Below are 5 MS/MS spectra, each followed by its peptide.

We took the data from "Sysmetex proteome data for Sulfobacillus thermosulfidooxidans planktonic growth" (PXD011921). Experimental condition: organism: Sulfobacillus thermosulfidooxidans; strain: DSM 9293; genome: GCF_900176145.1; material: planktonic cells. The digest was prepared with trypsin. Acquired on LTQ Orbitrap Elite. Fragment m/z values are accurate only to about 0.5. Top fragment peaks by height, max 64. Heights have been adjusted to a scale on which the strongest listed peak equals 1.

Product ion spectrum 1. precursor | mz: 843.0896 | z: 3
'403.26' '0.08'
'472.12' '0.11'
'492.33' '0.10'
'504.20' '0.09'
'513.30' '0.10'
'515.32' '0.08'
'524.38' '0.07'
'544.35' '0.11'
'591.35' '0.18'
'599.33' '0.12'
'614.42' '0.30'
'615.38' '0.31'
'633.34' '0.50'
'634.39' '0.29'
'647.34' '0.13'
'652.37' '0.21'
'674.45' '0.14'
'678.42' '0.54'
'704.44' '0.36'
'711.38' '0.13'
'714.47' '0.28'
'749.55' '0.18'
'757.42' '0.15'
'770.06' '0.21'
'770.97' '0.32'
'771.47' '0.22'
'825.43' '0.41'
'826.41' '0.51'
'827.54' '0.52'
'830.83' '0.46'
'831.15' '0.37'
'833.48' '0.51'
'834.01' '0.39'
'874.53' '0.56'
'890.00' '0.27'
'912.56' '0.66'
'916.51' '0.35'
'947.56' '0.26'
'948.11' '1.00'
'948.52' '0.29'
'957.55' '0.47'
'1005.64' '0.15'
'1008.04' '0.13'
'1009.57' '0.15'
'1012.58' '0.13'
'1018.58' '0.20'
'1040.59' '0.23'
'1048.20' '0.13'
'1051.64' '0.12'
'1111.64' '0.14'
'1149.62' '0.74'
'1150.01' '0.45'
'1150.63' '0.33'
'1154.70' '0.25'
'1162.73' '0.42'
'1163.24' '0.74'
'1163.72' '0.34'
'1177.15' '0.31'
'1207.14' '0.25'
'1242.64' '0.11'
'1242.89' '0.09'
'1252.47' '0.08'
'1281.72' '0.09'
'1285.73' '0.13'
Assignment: LMQAAVPEGEGAMAALIGLADEDVR
Probability correct: 0.90
Formula: C107H179N29O37S2
Precursor mass error: +0.5 ppm
Fragment ions:
'403.26' '0.08' = unassigned
'472.12' '0.11' = unassigned
'492.33' '0.10' = unassigned
'504.20' '0.09' = unassigned
'513.30' '0.10' = unassigned
'515.32' '0.08' = b5
'524.38' '0.07' = unassigned
'544.35' '0.11' = unassigned
'591.35' '0.18' = unassigned
'599.33' '0.12' = unassigned
'614.42' '0.30' = b6
'615.38' '0.31' = unassigned
'633.34' '0.50' = y5
'634.39' '0.29' = unassigned
'647.34' '0.13' = unassigned
'652.37' '0.21' = unassigned
'674.45' '0.14' = unassigned
'678.42' '0.54' = unassigned
'704.44' '0.36' = y6
'711.38' '0.13' = b7
'714.47' '0.28' = unassigned
'749.55' '0.18' = unassigned
'757.42' '0.15' = unassigned
'770.06' '0.21' = unassigned
'770.97' '0.32' = b16++
'771.47' '0.22' = unassigned
'825.43' '0.41' = unassigned
'826.41' '0.51' = unassigned
'827.54' '0.52' = b17++
'830.83' '0.46' = unassigned
'831.15' '0.37' = unassigned
'833.48' '0.51' = unassigned
'834.01' '0.39' = unassigned
'874.53' '0.56' = y8
'890.00' '0.27' = unassigned
'912.56' '0.66' = b19++
'916.51' '0.35' = unassigned
'947.56' '0.26' = unassigned
'948.11' '1.00' = b20++
'948.52' '0.29' = unassigned
'957.55' '0.47' = y19++
'1005.64' '0.15' = b21++
'1008.04' '0.13' = unassigned
'1009.57' '0.15' = b10-NH3
'1012.58' '0.13' = unassigned
'1018.58' '0.20' = unassigned
'1040.59' '0.23' = unassigned
'1048.20' '0.13' = unassigned
'1051.64' '0.12' = unassigned
'1111.64' '0.14' = unassigned
'1149.62' '0.74' = unassigned
'1150.01' '0.45' = unassigned
'1150.63' '0.33' = unassigned
'1154.70' '0.25' = b12 or y11-NH3
'1162.73' '0.42' = unassigned
'1163.24' '0.74' = unassigned
'1163.72' '0.34' = unassigned
'1177.15' '0.31' = b24++
'1207.14' '0.25' = unassigned
'1242.64' '0.11' = y12
'1242.89' '0.09' = unassigned
'1252.47' '0.08' = unassigned
'1281.72' '0.09' = unassigned
'1285.73' '0.13' = b13

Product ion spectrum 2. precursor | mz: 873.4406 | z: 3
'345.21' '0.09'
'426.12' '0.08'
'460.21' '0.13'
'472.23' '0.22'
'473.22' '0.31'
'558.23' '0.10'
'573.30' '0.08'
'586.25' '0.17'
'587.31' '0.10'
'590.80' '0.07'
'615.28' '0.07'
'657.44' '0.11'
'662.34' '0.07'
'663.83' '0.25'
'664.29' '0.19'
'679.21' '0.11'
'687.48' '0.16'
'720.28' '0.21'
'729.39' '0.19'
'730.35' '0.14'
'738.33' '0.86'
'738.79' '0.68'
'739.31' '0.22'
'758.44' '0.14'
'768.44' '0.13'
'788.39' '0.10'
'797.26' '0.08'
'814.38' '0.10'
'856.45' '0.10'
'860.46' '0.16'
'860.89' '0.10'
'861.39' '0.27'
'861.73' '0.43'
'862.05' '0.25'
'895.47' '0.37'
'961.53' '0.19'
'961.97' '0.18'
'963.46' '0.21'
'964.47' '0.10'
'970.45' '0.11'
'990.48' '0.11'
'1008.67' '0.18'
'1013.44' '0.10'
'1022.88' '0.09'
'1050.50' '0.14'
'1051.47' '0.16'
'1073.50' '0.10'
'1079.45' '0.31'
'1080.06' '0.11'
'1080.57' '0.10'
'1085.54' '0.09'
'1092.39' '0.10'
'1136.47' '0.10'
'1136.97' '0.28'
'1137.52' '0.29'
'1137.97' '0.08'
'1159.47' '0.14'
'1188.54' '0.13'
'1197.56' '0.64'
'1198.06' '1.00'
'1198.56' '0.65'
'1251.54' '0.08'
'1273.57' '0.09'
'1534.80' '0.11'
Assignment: HSPEFVAMANPDAATALHTALVAAGR
Probability correct: 0.99
Formula: C114H180N34O35S
Precursor mass error: -2.7 ppm
Fragment ions:
'345.21' '0.09' = unassigned
'426.12' '0.08' = unassigned
'460.21' '0.13' = unassigned
'472.23' '0.22' = unassigned
'473.22' '0.31' = y5
'558.23' '0.10' = unassigned
'573.30' '0.08' = unassigned
'586.25' '0.17' = y6
'587.31' '0.10' = unassigned
'590.80' '0.07' = y12++
'615.28' '0.07' = unassigned
'657.44' '0.11' = y7
'662.34' '0.07' = y14++
'663.83' '0.25' = unassigned
'664.29' '0.19' = unassigned
'679.21' '0.11' = b6-H2O
'687.48' '0.16' = unassigned
'720.28' '0.21' = b14++
'729.39' '0.19' = unassigned
'730.35' '0.14' = unassigned
'738.33' '0.86' = unassigned
'738.79' '0.68' = unassigned
'739.31' '0.22' = unassigned
'758.44' '0.14' = y8
'768.44' '0.13' = unassigned
'788.39' '0.10' = unassigned
'797.26' '0.08' = unassigned
'814.38' '0.10' = unassigned
'856.45' '0.10' = unassigned
'860.46' '0.16' = y18++
'860.89' '0.10' = unassigned
'861.39' '0.27' = unassigned
'861.73' '0.43' = unassigned
'862.05' '0.25' = unassigned
'895.47' '0.37' = y9
'961.53' '0.19' = y20++
'961.97' '0.18' = unassigned
'963.46' '0.21' = unassigned
'964.47' '0.10' = unassigned
'970.45' '0.11' = b9
'990.48' '0.11' = y10-H2O
'1008.67' '0.18' = y10
'1013.44' '0.10' = unassigned
'1022.88' '0.09' = unassigned
'1050.50' '0.14' = unassigned
'1051.47' '0.16' = unassigned
'1073.50' '0.10' = b21++
'1079.45' '0.31' = y11
'1080.06' '0.11' = unassigned
'1080.57' '0.10' = unassigned
'1085.54' '0.09' = unassigned
'1092.39' '0.10' = unassigned
'1136.47' '0.10' = unassigned
'1136.97' '0.28' = unassigned
'1137.52' '0.29' = unassigned
'1137.97' '0.08' = unassigned
'1159.47' '0.14' = unassigned
'1188.54' '0.13' = unassigned
'1197.56' '0.64' = unassigned
'1198.06' '1.00' = y24++
'1198.56' '0.65' = unassigned
'1251.54' '0.08' = y13
'1273.57' '0.09' = unassigned
'1534.80' '0.11' = y16

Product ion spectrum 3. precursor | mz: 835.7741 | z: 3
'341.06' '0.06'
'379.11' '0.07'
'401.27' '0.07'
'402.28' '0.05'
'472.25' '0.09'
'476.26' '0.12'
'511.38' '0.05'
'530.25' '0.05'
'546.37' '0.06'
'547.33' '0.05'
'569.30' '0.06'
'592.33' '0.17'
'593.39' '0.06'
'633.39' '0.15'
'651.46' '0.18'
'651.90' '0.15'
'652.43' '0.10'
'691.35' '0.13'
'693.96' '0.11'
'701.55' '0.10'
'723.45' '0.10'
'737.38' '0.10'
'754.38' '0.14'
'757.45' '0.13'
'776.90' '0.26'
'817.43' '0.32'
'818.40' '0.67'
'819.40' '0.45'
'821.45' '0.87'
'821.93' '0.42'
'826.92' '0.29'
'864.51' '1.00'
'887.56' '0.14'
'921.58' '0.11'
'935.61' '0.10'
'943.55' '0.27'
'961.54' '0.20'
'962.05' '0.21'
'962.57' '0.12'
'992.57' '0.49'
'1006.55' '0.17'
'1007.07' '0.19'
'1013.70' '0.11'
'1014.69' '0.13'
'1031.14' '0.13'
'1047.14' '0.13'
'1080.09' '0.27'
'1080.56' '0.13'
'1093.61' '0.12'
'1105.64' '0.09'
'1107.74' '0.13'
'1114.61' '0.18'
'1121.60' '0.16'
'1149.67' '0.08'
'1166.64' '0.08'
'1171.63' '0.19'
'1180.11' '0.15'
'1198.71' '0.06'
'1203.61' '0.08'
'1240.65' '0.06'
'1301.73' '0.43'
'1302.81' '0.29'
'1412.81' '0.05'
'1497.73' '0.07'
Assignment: FLSQPFFVAEVFTGAPGTYVSLK
Probability correct: 0.90
Formula: C122H177N25O32
Precursor mass error: +0.5 ppm
Fragment ions:
'341.06' '0.06' = unassigned
'379.11' '0.07' = unassigned
'401.27' '0.07' = unassigned
'402.28' '0.05' = unassigned
'472.25' '0.09' = unassigned
'476.26' '0.12' = b4
'511.38' '0.05' = unassigned
'530.25' '0.05' = unassigned
'546.37' '0.06' = unassigned
'547.33' '0.05' = unassigned
'569.30' '0.06' = unassigned
'592.33' '0.17' = y5-NH3
'593.39' '0.06' = y5-NH3 isotope
'633.39' '0.15' = b11++
'651.46' '0.18' = unassigned
'651.90' '0.15' = unassigned
'652.43' '0.10' = unassigned
'691.35' '0.13' = unassigned
'693.96' '0.11' = unassigned
'701.55' '0.10' = unassigned
'723.45' '0.10' = unassigned
'737.38' '0.10' = unassigned
'754.38' '0.14' = unassigned
'757.45' '0.13' = b13++
'776.90' '0.26' = b14-H2O++
'817.43' '0.32' = unassigned
'818.40' '0.67' = unassigned
'819.40' '0.45' = unassigned
'821.45' '0.87' = b15++
'821.93' '0.42' = unassigned
'826.92' '0.29' = unassigned
'864.51' '1.00' = y8
'887.56' '0.14' = unassigned
'921.58' '0.11' = unassigned
'935.61' '0.10' = y9
'943.55' '0.27' = unassigned
'961.54' '0.20' = unassigned
'962.05' '0.21' = unassigned
'962.57' '0.12' = unassigned
'992.57' '0.49' = y10
'1006.55' '0.17' = y19-H2O++
'1007.07' '0.19' = unassigned
'1013.70' '0.11' = unassigned
'1014.69' '0.13' = unassigned
'1031.14' '0.13' = unassigned
'1047.14' '0.13' = unassigned
'1080.09' '0.27' = unassigned
'1080.56' '0.13' = unassigned
'1093.61' '0.12' = y11
'1105.64' '0.09' = unassigned
'1107.74' '0.13' = unassigned
'1114.61' '0.18' = unassigned
'1121.60' '0.16' = unassigned
'1149.67' '0.08' = unassigned
'1166.64' '0.08' = b10
'1171.63' '0.19' = unassigned
'1180.11' '0.15' = b22++ or y22++
'1198.71' '0.06' = unassigned
'1203.61' '0.08' = unassigned
'1240.65' '0.06' = y12
'1301.73' '0.43' = unassigned
'1302.81' '0.29' = unassigned
'1412.81' '0.05' = b12
'1497.73' '0.07' = unassigned

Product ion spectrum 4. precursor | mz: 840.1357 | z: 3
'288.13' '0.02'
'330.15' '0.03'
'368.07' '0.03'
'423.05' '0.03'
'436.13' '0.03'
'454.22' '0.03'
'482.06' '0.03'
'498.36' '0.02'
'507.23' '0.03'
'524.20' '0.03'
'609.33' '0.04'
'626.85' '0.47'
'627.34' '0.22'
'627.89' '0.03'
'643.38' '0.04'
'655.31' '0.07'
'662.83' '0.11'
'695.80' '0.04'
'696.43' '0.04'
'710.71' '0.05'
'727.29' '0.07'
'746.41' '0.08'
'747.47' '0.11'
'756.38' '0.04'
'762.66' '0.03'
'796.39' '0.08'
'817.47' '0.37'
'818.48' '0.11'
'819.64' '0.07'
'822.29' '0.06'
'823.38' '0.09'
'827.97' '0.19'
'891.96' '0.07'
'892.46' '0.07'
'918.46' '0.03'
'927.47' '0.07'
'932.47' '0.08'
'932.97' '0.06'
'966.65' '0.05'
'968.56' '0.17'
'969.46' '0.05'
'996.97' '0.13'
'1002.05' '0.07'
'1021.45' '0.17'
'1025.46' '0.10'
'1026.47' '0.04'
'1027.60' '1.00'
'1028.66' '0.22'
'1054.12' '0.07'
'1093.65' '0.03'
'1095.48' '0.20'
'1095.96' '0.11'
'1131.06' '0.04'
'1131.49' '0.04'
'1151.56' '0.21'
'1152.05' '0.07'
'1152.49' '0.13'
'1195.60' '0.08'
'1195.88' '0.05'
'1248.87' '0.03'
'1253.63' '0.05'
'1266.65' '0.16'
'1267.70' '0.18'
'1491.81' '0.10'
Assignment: GLELLEEAIGGLAPGAPIPGEVIFR
Probability correct: 0.90
Formula: C116H188N28O34
Precursor mass error: +0.4 ppm
Fragment ions:
'288.13' '0.02' = unassigned
'330.15' '0.03' = unassigned
'368.07' '0.03' = unassigned
'423.05' '0.03' = unassigned
'436.13' '0.03' = unassigned
'454.22' '0.03' = unassigned
'482.06' '0.03' = unassigned
'498.36' '0.02' = a5
'507.23' '0.03' = unassigned
'524.20' '0.03' = unassigned
'609.33' '0.04' = unassigned
'626.85' '0.47' = y12++
'627.34' '0.22' = unassigned
'627.89' '0.03' = unassigned
'643.38' '0.04' = unassigned
'655.31' '0.07' = b6
'662.83' '0.11' = y13++
'695.80' '0.04' = unassigned
'696.43' '0.04' = unassigned
'710.71' '0.05' = unassigned
'727.29' '0.07' = unassigned
'746.41' '0.08' = b16++
'747.47' '0.11' = y15++
'756.38' '0.04' = a7
'762.66' '0.03' = unassigned
'796.39' '0.08' = unassigned
'817.47' '0.37' = y7
'818.48' '0.11' = y7 isotope
'819.64' '0.07' = unassigned
'822.29' '0.06' = unassigned
'823.38' '0.09' = y17-H2O++
'827.97' '0.19' = unassigned
'891.96' '0.07' = unassigned
'892.46' '0.07' = unassigned
'918.46' '0.03' = unassigned
'927.47' '0.07' = unassigned
'932.47' '0.08' = y19++
'932.97' '0.06' = unassigned
'966.65' '0.05' = unassigned
'968.56' '0.17' = b9
'969.46' '0.05' = b9 isotope
'996.97' '0.13' = y20++
'1002.05' '0.07' = unassigned
'1021.45' '0.17' = unassigned
'1025.46' '0.10' = b10
'1026.47' '0.04' = b10 isotope
'1027.60' '1.00' = y9
'1028.66' '0.22' = y9 isotope
'1054.12' '0.07' = unassigned
'1093.65' '0.03' = unassigned
'1095.48' '0.20' = unassigned
'1095.96' '0.11' = unassigned
'1131.06' '0.04' = unassigned
'1131.49' '0.04' = unassigned
'1151.56' '0.21' = unassigned
'1152.05' '0.07' = unassigned
'1152.49' '0.13' = unassigned
'1195.60' '0.08' = b12
'1195.88' '0.05' = unassigned
'1248.87' '0.03' = unassigned
'1253.63' '0.05' = unassigned
'1266.65' '0.16' = b13
'1267.70' '0.18' = unassigned
'1491.81' '0.10' = b16

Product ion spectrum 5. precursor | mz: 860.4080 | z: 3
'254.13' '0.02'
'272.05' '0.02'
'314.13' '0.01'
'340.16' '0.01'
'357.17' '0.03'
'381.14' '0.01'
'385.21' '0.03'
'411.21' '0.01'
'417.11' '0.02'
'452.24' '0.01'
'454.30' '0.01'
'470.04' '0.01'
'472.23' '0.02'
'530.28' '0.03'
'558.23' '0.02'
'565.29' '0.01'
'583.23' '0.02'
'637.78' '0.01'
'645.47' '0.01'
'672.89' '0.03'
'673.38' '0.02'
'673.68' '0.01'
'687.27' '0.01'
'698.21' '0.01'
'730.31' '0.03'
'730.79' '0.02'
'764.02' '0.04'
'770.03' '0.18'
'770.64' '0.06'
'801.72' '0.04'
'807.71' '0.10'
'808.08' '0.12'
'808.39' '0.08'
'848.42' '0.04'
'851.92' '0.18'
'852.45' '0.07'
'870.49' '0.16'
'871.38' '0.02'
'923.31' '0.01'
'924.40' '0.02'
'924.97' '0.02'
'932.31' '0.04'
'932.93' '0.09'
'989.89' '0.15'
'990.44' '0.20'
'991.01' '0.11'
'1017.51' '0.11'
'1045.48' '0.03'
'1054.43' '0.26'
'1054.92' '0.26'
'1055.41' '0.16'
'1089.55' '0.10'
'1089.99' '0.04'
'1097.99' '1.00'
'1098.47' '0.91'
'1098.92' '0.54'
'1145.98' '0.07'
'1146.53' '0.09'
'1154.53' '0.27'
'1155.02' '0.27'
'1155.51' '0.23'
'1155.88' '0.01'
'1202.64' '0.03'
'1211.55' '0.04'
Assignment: GTILSEDQYLDALEEHGDEFVAK
Probability correct: 0.90
Formula: C113H171N27O42
Precursor mass error: -2.1 ppm
Fragment ions:
'254.13' '0.02' = b3-H2O
'272.05' '0.02' = unassigned
'314.13' '0.01' = unassigned
'340.16' '0.01' = unassigned
'357.17' '0.03' = a4
'381.14' '0.01' = unassigned
'385.21' '0.03' = b4
'411.21' '0.01' = unassigned
'417.11' '0.02' = unassigned
'452.24' '0.01' = unassigned
'454.30' '0.01' = unassigned
'470.04' '0.01' = unassigned
'472.23' '0.02' = unassigned
'530.28' '0.03' = unassigned
'558.23' '0.02' = unassigned
'565.29' '0.01' = unassigned
'583.23' '0.02' = b6-H2O
'637.78' '0.01' = unassigned
'645.47' '0.01' = unassigned
'672.89' '0.03' = y12++
'673.38' '0.02' = unassigned
'673.68' '0.01' = unassigned
'687.27' '0.01' = unassigned
'698.21' '0.01' = unassigned
'730.31' '0.03' = y13++
'730.79' '0.02' = unassigned
'764.02' '0.04' = unassigned
'770.03' '0.18' = y20+++
'770.64' '0.06' = unassigned
'801.72' '0.04' = unassigned
'807.71' '0.10' = unassigned
'808.08' '0.12' = y21+++
'808.39' '0.08' = unassigned
'848.42' '0.04' = unassigned
'851.92' '0.18' = unassigned
'852.45' '0.07' = unassigned
'870.49' '0.16' = unassigned
'871.38' '0.02' = unassigned
'923.31' '0.01' = unassigned
'924.40' '0.02' = unassigned
'924.97' '0.02' = unassigned
'932.31' '0.04' = unassigned
'932.93' '0.09' = y16++
'989.89' '0.15' = y17++
'990.44' '0.20' = unassigned
'991.01' '0.11' = unassigned
'1017.51' '0.11' = unassigned
'1045.48' '0.03' = y18-H2O++
'1054.43' '0.26' = unassigned
'1054.92' '0.26' = y18++
'1055.41' '0.16' = unassigned
'1089.55' '0.10' = unassigned
'1089.99' '0.04' = unassigned
'1097.99' '1.00' = y19++
'1098.47' '0.91' = unassigned
'1098.92' '0.54' = unassigned
'1145.98' '0.07' = unassigned
'1146.53' '0.09' = unassigned
'1154.53' '0.27' = unassigned
'1155.02' '0.27' = y20++
'1155.51' '0.23' = unassigned
'1155.88' '0.01' = unassigned
'1202.64' '0.03' = unassigned
'1211.55' '0.04' = y21++